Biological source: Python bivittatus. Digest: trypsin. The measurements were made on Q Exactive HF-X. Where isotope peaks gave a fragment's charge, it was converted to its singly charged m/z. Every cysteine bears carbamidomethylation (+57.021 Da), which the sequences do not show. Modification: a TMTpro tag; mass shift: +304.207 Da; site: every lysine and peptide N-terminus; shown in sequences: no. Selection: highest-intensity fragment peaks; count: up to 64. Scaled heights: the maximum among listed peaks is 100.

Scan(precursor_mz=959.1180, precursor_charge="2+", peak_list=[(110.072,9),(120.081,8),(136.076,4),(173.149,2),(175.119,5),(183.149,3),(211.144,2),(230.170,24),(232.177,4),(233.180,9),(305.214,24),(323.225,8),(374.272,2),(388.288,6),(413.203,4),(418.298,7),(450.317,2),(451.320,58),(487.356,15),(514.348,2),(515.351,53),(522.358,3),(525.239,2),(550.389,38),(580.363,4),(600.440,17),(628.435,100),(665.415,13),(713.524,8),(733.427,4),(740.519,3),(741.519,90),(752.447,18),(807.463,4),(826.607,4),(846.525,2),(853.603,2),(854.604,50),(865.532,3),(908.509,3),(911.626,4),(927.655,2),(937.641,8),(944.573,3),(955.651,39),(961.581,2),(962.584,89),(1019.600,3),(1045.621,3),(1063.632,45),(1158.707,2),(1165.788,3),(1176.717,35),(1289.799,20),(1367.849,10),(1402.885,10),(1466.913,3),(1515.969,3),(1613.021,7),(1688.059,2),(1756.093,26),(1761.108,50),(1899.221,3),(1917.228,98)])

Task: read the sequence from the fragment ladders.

A neutral mass of 1916.221 Da follows from the precursor at m/z 959.1180 with charge 2+.

From a start of water plus a proton (19.018), the y ions read from the C-terminal end:
y1 451.320: +432.302 = K(+304.21)
y2 550.389: +99.069 = V
y3 665.415: +115.026 = D
y4 752.447: +87.032 = S
y5 865.532: +113.085 = L/I
y6 962.584: +97.052 = P
y7 1063.632: +101.048 = T
y8 1176.717: +113.085 = L/I
y9 1289.799: +113.082 = L/I
y10 1402.885: +113.086 = L/I
y11 1515.969: +113.084 = L/I
Whole peptide (MH+) minus the last y ion: 401.26 = P with the terminal +304.21

b ladder from the N-terminus, baseline proton = 1.007:
b2 515.351: +514.344 = possibly L/I + P, after taking off the terminal +304.21 (order not shown)
b3 628.435: +113.084 = L/I
b4 741.519: +113.084 = L/I
b5 854.604: +113.085 = L/I
b6 955.651: +101.047 = T
b8 1165.788: +210.137 = possibly L/I + P (order not shown)
b10 1367.849: +202.061 = possibly A + M, or D + S (order not shown)
b11 1466.913: +99.064 = V
Last b -> MH+ - H2O (whole peptide): 432.31 = K(+304.21)

The match is PLLIITPLSDVK (calculated mass 1916.221 Da). Note that the steps do not separate L from I.

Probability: 99%
Peaks accounted for: 183.149 [internal-PL-CO]; 211.144 [internal-PL]; 305.214 [intact tag]; 374.272 [a1]; 413.203 [internal-PLSD]; 451.320 [y1]; 487.356 [a2]; 515.351 [b2]; 550.389 [y2]; 600.440 [a3]; 628.435 [b3]; 665.415 [y3]; 713.524 [a4]; 741.519 [b4]; 752.447 [y4]; 826.607 [a5]; 854.604 [b5]; 865.532 [y5]; 927.655 [a6]; 937.641 [b6-H2O]; 944.573 [y6-H2O]; 955.651 [b6]; 962.584 [y6]; 1045.621 [y7-H2O]; 1063.632 [y7]; 1158.707 [y8-H2O]; 1165.788 [b8]; 1176.717 [y8]; 1289.799 [y9]; 1367.849 [b10]; 1402.885 [y10]; 1466.913 [b11]; 1515.969 [y11]; 1917.228 [precursor]